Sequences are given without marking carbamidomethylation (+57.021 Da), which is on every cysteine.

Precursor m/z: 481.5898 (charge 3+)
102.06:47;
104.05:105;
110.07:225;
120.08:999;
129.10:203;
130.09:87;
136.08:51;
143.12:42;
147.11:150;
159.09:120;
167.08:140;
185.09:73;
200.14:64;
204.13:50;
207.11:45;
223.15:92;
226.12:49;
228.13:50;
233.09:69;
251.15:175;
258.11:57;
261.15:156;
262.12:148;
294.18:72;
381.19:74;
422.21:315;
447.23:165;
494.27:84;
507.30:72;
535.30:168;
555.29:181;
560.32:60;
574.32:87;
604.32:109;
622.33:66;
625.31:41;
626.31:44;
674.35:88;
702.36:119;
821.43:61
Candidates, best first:
  HLGNLSFNIWNK	0.99
PTMs: none
Chemical formula: C67H99N19O17
Monoisotopic mass: 1441.7466 Da
Precursor error: +0.6 ppm
Matched intensity: 71%
Cleavages seen: 9 of 11
Fragment assignments:
| m/z | ion |
|---|---|
| 147.11 | y1 |
| 261.15 | y2 |
| 447.23 | y3 |
| 560.32 | y4 |
| 674.35 | y5 |
| 821.43 | y6 |
| 251.15 | b2 |
| 422.21 | b4 |
| 535.30 | b5 |
| 622.33 | b6 |
| 129.10 | y1-H2O |
| 130.09 | y1-NH3 |
| 604.32 | b6-H2O |
| 223.15 | a2 |
| 507.30 | a5 |
| 200.14 | internal NL-CO |
| 228.13 | internal NL |
| 262.12 | internal FN |
| 110.07 | imm H |
| 120.08 | imm F |
| 159.09 | imm W |
Looks chimeric with: HGSVIMAAVGEAIGK (3+), giving y2 204.13, b4 381.19, b5 494.27, y6 574.32, b6 625.31

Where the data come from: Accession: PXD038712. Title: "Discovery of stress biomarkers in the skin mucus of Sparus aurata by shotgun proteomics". Organism of origin: Sparus aurata. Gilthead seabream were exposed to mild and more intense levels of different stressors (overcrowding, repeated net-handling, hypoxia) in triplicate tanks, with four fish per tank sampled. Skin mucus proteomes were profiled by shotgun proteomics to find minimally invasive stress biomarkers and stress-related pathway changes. Experimental condition: material: skin mucus; treatment: hypoxia. The sample was digested using trypsin. The instrument in this experiment was Q Exactive.